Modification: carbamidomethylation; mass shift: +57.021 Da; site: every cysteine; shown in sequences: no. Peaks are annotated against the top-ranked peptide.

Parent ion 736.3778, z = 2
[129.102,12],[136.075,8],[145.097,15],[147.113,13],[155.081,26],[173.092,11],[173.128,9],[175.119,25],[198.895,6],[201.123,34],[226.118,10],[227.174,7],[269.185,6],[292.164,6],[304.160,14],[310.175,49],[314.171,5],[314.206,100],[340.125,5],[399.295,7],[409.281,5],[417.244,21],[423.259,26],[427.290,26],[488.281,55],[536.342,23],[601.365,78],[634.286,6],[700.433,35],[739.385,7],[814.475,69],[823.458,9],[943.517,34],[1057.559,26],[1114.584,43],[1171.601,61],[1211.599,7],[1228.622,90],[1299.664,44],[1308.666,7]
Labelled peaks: 175.12 y1 +R, 304.16 y2 +E, 417.24 y3 +L, 488.28 y4 +A, 601.37 y5 +L, 700.43 y6 +V, 814.48 y7 +N, 943.52 y8 +E, 1057.56 y9 +N, 1114.58 y10 +G, 1171.60 y11 +G, 1228.62 y12 +G, 1299.66 y13 +A, 173.09 b2 +AT, 1211.60 y12-NH3, 155.08 b2-H2O, 226.12 b3-H2O, 145.10 a2, 314.17 internal ALE
Proposed peptide: ATAGGGNENVLALER
Probability correct: 0.99
Alternative assignments: none in contention
Modified residues: none; Formula: C60H102N20O23; Calculated monoisotopic mass: 1470.7427 Da; Share of listed intensity explained: 64%; Bond coverage: 13 of 14; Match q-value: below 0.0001; From protein: Secretory carrier-associated membrane protein (A0A3Q0KL87); Taxon: Schistosoma mansoni

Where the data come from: The sample originates from Schistosoma mansoni. Conditions of this sample: material: esophageal fragment of adult worm; time: adult, 45 days after mouse infection. The protease here was trypsin. Which instrument? Q Exactive HF.